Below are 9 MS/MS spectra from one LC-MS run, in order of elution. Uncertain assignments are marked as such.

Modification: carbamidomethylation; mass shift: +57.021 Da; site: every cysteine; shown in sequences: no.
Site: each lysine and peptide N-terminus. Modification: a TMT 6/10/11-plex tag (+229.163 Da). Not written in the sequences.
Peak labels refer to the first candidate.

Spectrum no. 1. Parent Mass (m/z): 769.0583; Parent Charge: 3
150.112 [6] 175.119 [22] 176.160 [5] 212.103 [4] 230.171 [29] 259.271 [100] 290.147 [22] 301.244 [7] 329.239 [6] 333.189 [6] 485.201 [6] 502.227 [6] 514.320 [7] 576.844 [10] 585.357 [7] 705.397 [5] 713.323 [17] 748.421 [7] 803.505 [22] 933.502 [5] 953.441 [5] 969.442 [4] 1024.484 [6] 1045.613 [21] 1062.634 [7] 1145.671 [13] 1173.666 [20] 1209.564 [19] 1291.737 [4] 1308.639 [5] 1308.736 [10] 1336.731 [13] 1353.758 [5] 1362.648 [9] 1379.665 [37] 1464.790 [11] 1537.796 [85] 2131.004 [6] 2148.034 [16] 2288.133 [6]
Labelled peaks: 175.119 = y1 | 290.147 = y2 | 502.227 = y4 | 713.323 = y6 | 969.442 = y8 | 803.505 = b3 | 1045.613 = b5 | 1173.666 = b6 | 1336.731 = b7 | 1464.790 = b8 | 485.201 = y4-NH3 | 1145.671 = a6 | 1308.736 = a7 | 230.171 = whole tag
Proposed sequence: TKN[Deamidated]QNQYQQPNPDDR
Assignment confidence: 0.90
Competing matches: nothing close
PTMs: deamidation on N3; Precursor error: +1.3 ppm; Precursor neutral mass: 2304.153 Da; Residues the ladder does not order: T1-N3, Q4-N5, P10-N11, P12-D13

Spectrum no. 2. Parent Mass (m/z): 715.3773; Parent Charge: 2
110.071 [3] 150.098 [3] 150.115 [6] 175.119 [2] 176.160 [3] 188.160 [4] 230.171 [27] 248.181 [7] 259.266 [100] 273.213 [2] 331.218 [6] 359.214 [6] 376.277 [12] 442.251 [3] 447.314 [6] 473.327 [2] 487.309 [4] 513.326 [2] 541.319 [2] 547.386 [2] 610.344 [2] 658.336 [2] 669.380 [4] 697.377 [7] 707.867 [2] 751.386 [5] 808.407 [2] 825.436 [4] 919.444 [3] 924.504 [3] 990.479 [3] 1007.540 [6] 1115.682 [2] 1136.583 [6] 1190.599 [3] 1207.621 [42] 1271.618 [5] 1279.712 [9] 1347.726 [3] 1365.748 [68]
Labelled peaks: 376.277 = y1 | 447.314 = y2 | 610.344 = y3 | 697.377 = y4 | 825.436 = y5 | 924.504 = y6 | 359.214 = b1 | 808.407 = y5-NH3 | 1007.540 = y7-CH4SO | 442.251 = b2-CH4SO | 541.319 = b3-CH4SO | 669.380 = b4-CH4SO | 919.444 = b6-CH4SO | 990.479 = b7-CH4SO | 331.218 = a1 | 230.171 = whole tag
Proposed sequence: EM[Oxidation]VQSM[Dioxidation]AK
Assignment confidence: 0.40
Competing matches: none of these - 0.60
Precursor neutral mass: 1428.740 Da

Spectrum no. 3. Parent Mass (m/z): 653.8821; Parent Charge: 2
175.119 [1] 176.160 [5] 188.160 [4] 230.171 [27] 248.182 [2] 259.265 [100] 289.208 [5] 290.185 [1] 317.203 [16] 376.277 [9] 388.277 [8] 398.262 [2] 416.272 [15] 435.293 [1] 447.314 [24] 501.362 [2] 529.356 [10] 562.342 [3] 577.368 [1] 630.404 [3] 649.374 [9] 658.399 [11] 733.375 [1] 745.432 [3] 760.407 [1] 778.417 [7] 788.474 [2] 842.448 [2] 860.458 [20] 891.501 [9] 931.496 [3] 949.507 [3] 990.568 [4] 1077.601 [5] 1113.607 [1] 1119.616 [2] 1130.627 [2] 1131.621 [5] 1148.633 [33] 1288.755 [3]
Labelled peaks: 376.277 = y1 | 447.314 = y2 | 562.342 = y3 | 649.374 = y4 | 778.417 = y5 | 891.501 = y6 | 990.568 = y7 | 317.203 = b1 | 416.272 = b2 | 529.356 = b3 | 658.399 = b4 | 745.432 = b5 | 860.458 = b6 | 931.496 = b7 | 760.407 = y5-H2O | 398.262 = b2-H2O | 842.448 = b6-H2O | 289.208 = a1 | 388.277 = a2 | 501.362 = a3 | 630.404 = a4 | 230.171 = whole tag
Proposed sequence: SVLESDAK
Assignment confidence: 0.99
Competing matches: nothing close
PTMs: only the fixed ones; Precursor error: -3.8 ppm; Precursor neutral mass: 1305.750 Da; Residues the ladder does not order: none

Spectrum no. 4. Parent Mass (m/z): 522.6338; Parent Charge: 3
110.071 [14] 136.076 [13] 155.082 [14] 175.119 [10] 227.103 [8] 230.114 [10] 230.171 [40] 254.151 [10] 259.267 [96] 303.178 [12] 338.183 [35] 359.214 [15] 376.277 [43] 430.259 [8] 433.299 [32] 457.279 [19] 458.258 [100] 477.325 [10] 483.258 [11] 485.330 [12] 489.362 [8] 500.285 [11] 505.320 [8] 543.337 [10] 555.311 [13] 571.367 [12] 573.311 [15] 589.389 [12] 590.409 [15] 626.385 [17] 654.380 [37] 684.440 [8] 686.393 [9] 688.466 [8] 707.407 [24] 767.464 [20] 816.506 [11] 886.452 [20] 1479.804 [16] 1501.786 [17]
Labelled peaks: 175.119 = y1 | 303.178 = y2 | 571.367 = b3 | 684.440 = b4 | 136.076 = immonium Y | 230.171 = whole tag
Proposed sequence: VIELSAAYANQR at M+2
Assignment confidence: 0.30
Competing matches: none of these - 0.70
Precursor neutral mass: 1564.880 Da (M+2 peak)

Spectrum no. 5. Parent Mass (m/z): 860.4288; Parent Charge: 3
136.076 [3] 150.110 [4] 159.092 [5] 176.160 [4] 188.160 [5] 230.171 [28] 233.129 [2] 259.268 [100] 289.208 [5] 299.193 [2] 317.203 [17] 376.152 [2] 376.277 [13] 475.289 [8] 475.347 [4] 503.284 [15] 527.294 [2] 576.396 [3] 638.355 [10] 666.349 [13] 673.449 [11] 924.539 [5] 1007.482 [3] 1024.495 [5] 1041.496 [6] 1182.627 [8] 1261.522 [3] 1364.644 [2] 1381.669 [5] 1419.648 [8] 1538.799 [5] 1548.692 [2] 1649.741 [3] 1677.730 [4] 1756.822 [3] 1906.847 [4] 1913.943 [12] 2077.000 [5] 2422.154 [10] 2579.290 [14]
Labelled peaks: 376.277 = y1 | 475.347 = y2 | 576.396 = y3 | 673.449 = y4 | 527.294 = y7++ | 1182.627 = y8 | 1538.799 = y11 | 1913.943 = y14 | 2077.000 = y15 | 317.203 = b1 | 503.284 = b2 | 666.349 = b3 | 1041.496 = b6 | 1677.730 = b11 | 1906.847 = b13 | 289.208 = a1 | 475.289 = a2 | 638.355 = a3 | 1649.741 = a11 | 2579.290 = parent | 376.152 = int. PYD | 136.076 = immonium Y | 159.092 = immonium W | 230.171 = whole tag
Proposed sequence: SWYPYDQLDEETQPTVK, carrying a sodium ion in place of a proton (+21.982 Da) at an undetermined site
Assignment confidence: 0.90
Competing matches: nothing close
Precursor neutral mass: 2578.265 Da

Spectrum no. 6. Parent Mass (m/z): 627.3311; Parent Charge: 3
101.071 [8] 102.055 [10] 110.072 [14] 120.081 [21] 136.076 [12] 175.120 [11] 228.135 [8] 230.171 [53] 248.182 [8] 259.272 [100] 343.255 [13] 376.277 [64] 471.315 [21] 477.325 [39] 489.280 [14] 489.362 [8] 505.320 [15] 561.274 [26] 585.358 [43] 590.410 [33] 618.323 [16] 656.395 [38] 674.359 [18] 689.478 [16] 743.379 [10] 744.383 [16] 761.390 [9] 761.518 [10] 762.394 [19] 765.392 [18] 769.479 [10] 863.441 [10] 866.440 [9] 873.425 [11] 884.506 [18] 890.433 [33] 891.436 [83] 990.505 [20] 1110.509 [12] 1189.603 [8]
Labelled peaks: 175.120 = y1 | 489.280 = y4 | 618.323 = y5 | 765.392 = y6 | 866.440 = y7 | 1110.509 = y9 | 343.255 = b1 | 471.315 = b2 | 585.358 = b3 | 656.395 = b4 | 769.479 = b5 | 884.506 = b6 | 101.071 = immonium Q | 102.055 = immonium E | 120.081 = immonium F | 230.171 = whole tag
Proposed sequence: IQNALDETFESVQR at M+1
Assignment confidence: 0.99
Competing matches: nothing close
PTMs: only the fixed ones; Precursor neutral mass: 1878.971 Da (M+1 peak); Residues the ladder does not order: S11-Q13

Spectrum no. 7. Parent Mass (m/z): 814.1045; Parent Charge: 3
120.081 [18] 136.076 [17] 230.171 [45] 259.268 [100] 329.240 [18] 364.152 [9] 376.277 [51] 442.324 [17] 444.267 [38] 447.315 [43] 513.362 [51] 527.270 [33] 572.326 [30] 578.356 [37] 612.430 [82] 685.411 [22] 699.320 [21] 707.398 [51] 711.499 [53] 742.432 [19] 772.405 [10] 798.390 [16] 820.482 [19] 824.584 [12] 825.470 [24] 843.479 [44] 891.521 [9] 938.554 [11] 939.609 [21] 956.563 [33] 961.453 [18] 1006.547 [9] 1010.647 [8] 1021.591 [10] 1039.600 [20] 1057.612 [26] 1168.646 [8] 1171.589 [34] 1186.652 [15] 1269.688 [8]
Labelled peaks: 376.277 = y1 | 447.315 = y2 | 578.356 = y3 | 707.398 = y4 | 820.482 = y5 | 891.521 = y6 | 1006.547 = y7 | 329.240 = b1 | 444.267 = b2 | 572.326 = b3 | 685.411 = b4 | 742.432 = b5 | 843.479 = b6 | 956.563 = b7 | 1057.612 = b8 | 1186.652 = b9 | 825.470 = b6-H2O | 938.554 = b7-H2O | 1039.600 = b8-H2O | 1168.646 = b9-H2O | 1269.688 = b10-H2O | 364.152 = int. TFD | 120.081 = immonium F | 230.171 = whole tag
Proposed sequence: VN[Deamidated]QIGTLTETFDAIEMAK
Assignment confidence: 0.98
Competing matches: nothing close
PTMs: deamidation on N2; Precursor error: -2.3 ppm; Precursor neutral mass: 2439.292 Da; Residues the ladder does not order: T10-F11

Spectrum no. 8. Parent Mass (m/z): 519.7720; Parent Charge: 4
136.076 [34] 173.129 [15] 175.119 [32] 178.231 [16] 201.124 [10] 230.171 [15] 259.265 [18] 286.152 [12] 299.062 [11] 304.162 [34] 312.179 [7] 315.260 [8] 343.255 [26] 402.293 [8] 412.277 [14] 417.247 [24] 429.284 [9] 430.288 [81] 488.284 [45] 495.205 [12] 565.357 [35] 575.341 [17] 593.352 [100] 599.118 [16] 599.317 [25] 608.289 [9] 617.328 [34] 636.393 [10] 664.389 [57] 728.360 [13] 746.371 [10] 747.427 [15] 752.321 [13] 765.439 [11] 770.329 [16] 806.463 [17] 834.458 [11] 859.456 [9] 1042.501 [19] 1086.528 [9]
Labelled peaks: 175.119 = y1 | 304.162 = y2 | 417.247 = y3 | 488.284 = y4 | 617.328 = y5 | 770.329 = y6 | 343.255 = b1 | 430.288 = b2 | 593.352 = b3 | 664.389 = b4 | 765.439 = b5 | 286.152 = y2-H2O | 599.317 = y5-H2O | 752.321 = y6-H2O | 412.277 = b2-H2O | 575.341 = b3-H2O | 747.427 = b5-H2O | 834.458 = b6-H2O | 315.260 = a1 | 402.293 = a2 | 565.357 = a3 | 636.393 = a4 | 173.129 = int. SL-CO | 201.124 = int. SL | 495.205 = int. DLLE[Cation:Al] | 136.076 = immonium Y | 230.171 = whole tag
Proposed sequence: LSYATSLDLLEEAIER plus an aluminium ion in place of three protons (+23.958 Da), site not determined
Assignment confidence: 0.90
Competing matches: nothing close
Precursor neutral mass: 2075.059 Da

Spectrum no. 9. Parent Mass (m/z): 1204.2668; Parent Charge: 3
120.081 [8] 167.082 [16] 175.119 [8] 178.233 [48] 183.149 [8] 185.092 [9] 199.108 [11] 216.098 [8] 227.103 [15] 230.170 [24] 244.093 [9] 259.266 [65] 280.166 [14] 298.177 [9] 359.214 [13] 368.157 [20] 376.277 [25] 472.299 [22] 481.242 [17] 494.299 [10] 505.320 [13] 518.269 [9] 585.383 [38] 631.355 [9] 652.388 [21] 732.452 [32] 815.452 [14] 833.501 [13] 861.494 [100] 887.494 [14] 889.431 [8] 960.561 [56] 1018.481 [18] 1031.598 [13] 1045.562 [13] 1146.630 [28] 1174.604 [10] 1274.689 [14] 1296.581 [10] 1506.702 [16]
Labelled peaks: 175.119 = y1 | 518.269 = y4 | 631.355 = y5 | 1018.481 = y8 | 1296.581 = y10 | 1506.702 = y12 | 359.214 = b1 | 472.299 = b2 | 585.383 = b3 | 732.452 = b4 | 861.494 = b5 | 960.561 = b6 | 1031.598 = b7 | 1146.630 = b8 | 1274.689 = b9 | 833.501 = a5 | 199.108 = int. TP | 216.098 = int. NT | 227.103 = int. PE | 244.093 = int. N[Deamidated]Q | 120.081 = immonium F | 230.170 = whole tag
Proposed sequence: ELLFEVAN[Deamidated]QLENTPEFPLYDEEELTQNR
Assignment confidence: 0.85
Competing matches: none of these - 0.15
PTMs: deamidation on N8; Precursor error: +6.1 ppm; Precursor neutral mass: 3609.779 Da; Residues the ladder does not order: L10-F16, P17-L18, Y19-D20, T25-N27

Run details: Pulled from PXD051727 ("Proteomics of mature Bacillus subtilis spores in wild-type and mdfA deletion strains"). Organism of origin: Bacillus subtilis PY79. Sample conditions: strain: PY79; material: mature spores; extract: high pH reversed-phase peptide fraction; fraction: 3. The sample was digested using trypsin. Spectrometer: Orbitrap Fusion.